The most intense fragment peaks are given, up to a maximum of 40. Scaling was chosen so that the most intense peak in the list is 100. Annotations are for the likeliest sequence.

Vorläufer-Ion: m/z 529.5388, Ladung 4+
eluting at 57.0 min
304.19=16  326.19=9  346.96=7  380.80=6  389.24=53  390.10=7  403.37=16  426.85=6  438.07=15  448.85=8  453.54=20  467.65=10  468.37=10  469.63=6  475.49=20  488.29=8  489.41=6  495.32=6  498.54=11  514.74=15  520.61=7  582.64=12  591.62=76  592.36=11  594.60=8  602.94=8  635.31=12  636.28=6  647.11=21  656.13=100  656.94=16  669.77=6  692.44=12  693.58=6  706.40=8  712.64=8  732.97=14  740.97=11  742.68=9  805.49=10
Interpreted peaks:
b6^2: 346.96
b7^2 or b3-18: 403.37
y8^2: 448.85
y13^3: 475.49
y9^2: 498.54
y11^2: 591.62
b5: 635.31
b5+i: 636.28
y12-18^2: 647.11
y12^2: 656.13
b6: 692.44
b6+i: 693.58
y13^2: 712.64
y14^2: 740.97
b7: 805.49
Possible sequences:
1. YKEDVGLEDAVHTAILTLK: 0.90
Modified residues: none
Molecular formula: C95H155N23O31
Bonds covered: 6 of 18
Source protein: Proteasome subunit alpha type (ACA1_163140, L8GYR7)
Species: Acanthamoeba castellanii
Neutral mass: 2114.126 Da
Order taken from the database: Y1-V5, D9-A10, H12-K19

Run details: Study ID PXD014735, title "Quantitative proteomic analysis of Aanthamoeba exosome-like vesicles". Species of origin: Acanthamoeba castellanii. EVs isolated from cell-free PYG culture medium by centrifugation and exosome isolation reagent; 10 µg protein reduced, alkylated, trypsin digested in solution, desalted; nanoLC-LTQ-Orbitrap, CID, label-free. Sample conditions: strain: ATCC 30010; material: extracellular vesicles from culture supernatant; medium: PYG medium (proteose peptone yeast extract glucose); extract: exosome-like vesicle protein, trypsin digest, desalted. For digestion, trypsin was used. Fragmentation by CID; spectra measured on LTQ Orbitrap. Low-resolution MS/MS; allow 0.5 m/z on fragment masses.